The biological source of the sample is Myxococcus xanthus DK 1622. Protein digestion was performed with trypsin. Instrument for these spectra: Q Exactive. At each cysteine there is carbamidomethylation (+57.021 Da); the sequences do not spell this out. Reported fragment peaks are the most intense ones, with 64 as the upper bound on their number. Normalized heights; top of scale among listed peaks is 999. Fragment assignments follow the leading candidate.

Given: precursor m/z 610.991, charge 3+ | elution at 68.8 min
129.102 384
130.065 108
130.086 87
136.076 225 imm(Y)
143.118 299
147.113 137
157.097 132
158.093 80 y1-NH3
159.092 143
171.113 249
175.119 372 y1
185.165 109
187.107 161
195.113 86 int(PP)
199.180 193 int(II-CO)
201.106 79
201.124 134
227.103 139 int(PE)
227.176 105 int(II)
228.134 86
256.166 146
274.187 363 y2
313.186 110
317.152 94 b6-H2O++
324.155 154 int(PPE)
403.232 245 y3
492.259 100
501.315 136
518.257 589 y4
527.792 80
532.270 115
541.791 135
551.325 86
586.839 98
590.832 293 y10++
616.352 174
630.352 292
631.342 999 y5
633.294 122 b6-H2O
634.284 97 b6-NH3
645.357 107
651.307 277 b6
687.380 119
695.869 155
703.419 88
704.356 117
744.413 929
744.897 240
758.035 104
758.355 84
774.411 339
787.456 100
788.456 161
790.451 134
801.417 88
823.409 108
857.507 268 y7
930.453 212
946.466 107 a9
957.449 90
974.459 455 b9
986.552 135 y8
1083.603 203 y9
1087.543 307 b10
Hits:
1. SKGNYTPPEIILDEVR (prob. 95%)
PTMs: none
Chemical formula: C81H131N21O27
Share of listed intensity explained: 47%
Protein: Isoleucine--tRNA ligase (ileS, Q1CZ22)
Location: 665-680
Species: Myxococcus xanthus
Measured neutral mass: 1829.951 Da
Order not shown by the fragments: S1-T6